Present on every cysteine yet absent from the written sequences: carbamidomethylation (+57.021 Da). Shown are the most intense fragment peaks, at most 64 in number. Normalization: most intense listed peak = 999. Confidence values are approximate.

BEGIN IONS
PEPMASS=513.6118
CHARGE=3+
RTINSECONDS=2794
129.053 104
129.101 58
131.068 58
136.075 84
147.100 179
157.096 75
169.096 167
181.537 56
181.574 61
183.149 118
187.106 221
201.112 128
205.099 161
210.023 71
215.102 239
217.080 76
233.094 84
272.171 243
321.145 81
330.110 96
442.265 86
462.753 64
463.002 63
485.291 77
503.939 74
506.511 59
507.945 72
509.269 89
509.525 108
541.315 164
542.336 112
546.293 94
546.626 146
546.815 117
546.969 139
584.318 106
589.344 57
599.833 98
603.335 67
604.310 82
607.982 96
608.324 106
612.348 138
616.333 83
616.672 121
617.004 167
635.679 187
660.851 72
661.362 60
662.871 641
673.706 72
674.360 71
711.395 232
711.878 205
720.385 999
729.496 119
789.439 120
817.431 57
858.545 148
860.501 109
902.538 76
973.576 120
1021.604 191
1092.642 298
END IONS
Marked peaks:
| m/z | ion |
|---|---|
| 729.496 | y6 |
| 858.545 | y7 |
| 1021.604 | y8 |
| 1092.642 | y9 |
| 546.815 | y9++ |
| 612.348 | y10++ |
| 662.871 | y11++ |
| 720.385 | y12++ |
| 215.102 | b2 |
| 603.335 | y10-H2O++ |
| 711.878 | y12-NH3++ |
| 187.106 | a2 |
| 507.945 | prec-NH3+++ |
| 205.099 | internal-TM-CO |
| 217.080 | internal-DT |
| 233.094 | internal-TM |
| 136.075 | immonium Y |
Top candidate: VDTMAYEKRVLIT 99%
Modifications: none
Chemical formula: C68H115N17O21S
Calculated monoisotopic mass: 1537.8174 Da
Error: -2.5 ppm
Intensity explained: 44%
Stretches of unproven order: K8-T13

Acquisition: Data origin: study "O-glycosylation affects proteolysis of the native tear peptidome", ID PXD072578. The sample under study is from Homo sapiens. Sample details: material: tear fluid; extract: endogenous peptides (10 kDa filtrate). The workflow contained no protease digestion step. Instrument: Orbitrap Eclipse (fragmentation by HCD).